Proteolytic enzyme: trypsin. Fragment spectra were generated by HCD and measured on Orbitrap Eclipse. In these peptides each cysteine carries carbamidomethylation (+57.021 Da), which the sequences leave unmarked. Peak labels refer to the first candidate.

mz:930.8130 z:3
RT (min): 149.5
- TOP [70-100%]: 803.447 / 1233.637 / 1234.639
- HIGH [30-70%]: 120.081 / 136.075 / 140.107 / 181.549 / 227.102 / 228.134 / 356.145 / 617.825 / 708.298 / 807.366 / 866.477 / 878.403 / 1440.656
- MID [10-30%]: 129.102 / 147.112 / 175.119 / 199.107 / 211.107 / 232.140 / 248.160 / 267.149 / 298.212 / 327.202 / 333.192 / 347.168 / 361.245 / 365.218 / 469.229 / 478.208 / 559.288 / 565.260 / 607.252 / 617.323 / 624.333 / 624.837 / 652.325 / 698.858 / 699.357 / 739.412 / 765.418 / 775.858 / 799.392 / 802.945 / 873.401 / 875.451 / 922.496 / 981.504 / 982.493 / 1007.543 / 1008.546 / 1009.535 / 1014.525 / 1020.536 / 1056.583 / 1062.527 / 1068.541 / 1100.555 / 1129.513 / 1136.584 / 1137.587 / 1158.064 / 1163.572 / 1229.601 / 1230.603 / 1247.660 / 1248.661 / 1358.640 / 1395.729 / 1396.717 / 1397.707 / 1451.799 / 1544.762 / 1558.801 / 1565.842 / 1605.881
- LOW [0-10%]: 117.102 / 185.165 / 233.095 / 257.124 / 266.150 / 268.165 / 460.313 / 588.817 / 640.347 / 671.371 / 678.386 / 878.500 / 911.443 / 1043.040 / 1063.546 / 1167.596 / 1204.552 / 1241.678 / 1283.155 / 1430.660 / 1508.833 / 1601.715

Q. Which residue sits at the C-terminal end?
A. K, that is, lysine.

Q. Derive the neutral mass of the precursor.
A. 2789.417 Da, from (m/z − 1.00728) × 3.

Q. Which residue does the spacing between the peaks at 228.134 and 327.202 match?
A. Observed difference: 99.068. Matching residue: valine (V). Residue mass: 99.068.

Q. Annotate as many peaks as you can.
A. 1234.639 = y11 isotope | 1233.637 = y11 | 228.134 = b2 | 120.081 = F immonium | 356.145 = internal PEE | 136.075 = Y immonium | 617.825 = y11(2+) isotope | 765.418 = y7 | 617.323 = y11(2+) | 129.102 = y1-H2O | 327.202 = b3 | 1008.546 = y9 isotope | 248.160 = y2 | 469.229 = internal PEEI | 1007.543 = y9 | 361.245 = y3 | 211.107 = b2-NH3 | 1137.587 = y10 isotope | 147.112 = y1 | 1136.584 = y10 | 678.386 = y6 | 460.313 = y4 | 878.500 = y8

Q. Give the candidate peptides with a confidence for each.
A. VQVEYKGETKTFFPEEISSMVLTK
How sure: 0.99
Other candidates: none

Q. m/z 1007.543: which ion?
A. m/z: 1007.543 | Ion: y9 | Description: the last 9 residues (EISSMVLTK), charge 1+

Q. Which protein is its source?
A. Heat shock-related 70 kDa protein 2 (HSPA2, P54652, Homo sapiens), residues 104 to 127.

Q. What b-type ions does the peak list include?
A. b2 and b3.

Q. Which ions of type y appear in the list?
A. y1, y2, y3, y4, y6, y7, y8, y9, y10 and y11.